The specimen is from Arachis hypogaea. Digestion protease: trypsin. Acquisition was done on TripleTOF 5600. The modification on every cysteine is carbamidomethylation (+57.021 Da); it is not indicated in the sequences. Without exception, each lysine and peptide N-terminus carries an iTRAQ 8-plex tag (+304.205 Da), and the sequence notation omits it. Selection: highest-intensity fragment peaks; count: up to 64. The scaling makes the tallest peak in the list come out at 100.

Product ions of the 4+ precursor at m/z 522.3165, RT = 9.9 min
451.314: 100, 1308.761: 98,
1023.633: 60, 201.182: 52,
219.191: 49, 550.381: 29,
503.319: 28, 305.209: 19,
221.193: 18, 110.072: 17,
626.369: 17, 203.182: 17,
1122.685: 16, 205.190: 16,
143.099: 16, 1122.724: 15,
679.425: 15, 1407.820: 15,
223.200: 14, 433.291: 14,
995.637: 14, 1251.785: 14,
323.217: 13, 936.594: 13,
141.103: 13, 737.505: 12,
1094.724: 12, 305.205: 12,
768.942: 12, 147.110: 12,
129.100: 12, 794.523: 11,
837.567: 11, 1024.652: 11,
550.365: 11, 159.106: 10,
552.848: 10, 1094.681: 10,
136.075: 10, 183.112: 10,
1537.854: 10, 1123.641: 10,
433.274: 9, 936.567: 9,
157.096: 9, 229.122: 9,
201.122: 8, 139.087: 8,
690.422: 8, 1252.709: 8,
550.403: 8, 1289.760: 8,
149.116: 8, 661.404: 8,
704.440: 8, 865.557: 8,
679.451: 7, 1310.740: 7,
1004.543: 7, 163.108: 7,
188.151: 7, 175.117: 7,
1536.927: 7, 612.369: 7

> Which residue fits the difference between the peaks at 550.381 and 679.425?
Observed 129.044, residue mass 129.043, matched to glutamate (E).

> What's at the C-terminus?
Lysine [K].

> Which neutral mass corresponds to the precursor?
From (m/z − 1.00728) × 4 we get 2085.237 Da.

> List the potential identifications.
KGAASVEGVEVK (99%)

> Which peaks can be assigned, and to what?
y1 451.314
b8 1308.761
b5 1023.633
y2 550.381
b5-H2O 2+ 503.319
tag ion 305.209
b7 2+ 626.369
b6 1122.724
y3 679.425
b9 1407.820
b3 2+ 433.291
a5 995.637
b4 936.594
b1 737.505
b10 2+ 768.942
internal GV-CO 129.100
b2 794.523
a3 837.567
b6-H2O 2+ 552.848
internal GV 157.096
y3-H2O 661.404
b3 865.557

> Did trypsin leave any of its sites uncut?
1 left uncut: after K1.

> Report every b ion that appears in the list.
b1, b2, b3, b4, b5, b6, b7, b8, b9 and b10.